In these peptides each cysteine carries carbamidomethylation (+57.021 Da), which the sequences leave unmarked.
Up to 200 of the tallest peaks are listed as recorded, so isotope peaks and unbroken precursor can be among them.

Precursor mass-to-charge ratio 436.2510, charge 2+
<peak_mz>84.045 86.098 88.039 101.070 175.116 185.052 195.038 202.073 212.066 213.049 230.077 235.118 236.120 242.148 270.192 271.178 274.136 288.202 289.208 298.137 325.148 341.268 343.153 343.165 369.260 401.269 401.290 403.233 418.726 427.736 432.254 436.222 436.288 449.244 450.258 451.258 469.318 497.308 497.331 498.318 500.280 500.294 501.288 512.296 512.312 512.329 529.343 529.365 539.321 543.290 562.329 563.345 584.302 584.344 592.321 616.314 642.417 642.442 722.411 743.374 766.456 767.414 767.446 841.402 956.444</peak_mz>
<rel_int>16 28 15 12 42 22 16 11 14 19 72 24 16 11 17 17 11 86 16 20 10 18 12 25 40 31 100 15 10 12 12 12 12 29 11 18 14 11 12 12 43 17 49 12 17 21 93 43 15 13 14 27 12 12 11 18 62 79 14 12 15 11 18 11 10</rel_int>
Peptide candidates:
1. DNLQILR, 99%
PTMs: none; Molecular formula: C37H66N12O12; Mass error: -5.6 ppm; Explained intensity: 46%; Cleavages seen: 5 of 6; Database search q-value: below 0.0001; Neutral mass: 870.487 Da
Peak assignments: [(84.05, "imm. Q-17"), (86.10, "imm. L/I"), (88.04, "a(1)"), (101.07, "imm. Q"), (175.12, "y(1)"), (212.07, "b(2)-18"), (213.05, "b(2)-17"), (230.08, "b(2)"), (242.15, "int(LQ)"), (270.19, "y(2)-18"), (271.18, "y(2)-17"), (288.20, "y(2)"), (289.21, "y(2) M+1"), (325.15, "b(3)-18"), (343.17, "b(3)"), (401.29, "y(3)"), (427.74, "parent-17^2"), (512.31, "y(4)-17"), (529.34, "y(4)"), (584.30, "b(5)"), (642.44, "y(5)")]

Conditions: The sample analysed here came from Homo sapiens. Protease used: trypsin. Source instrument: TripleTOF 5600.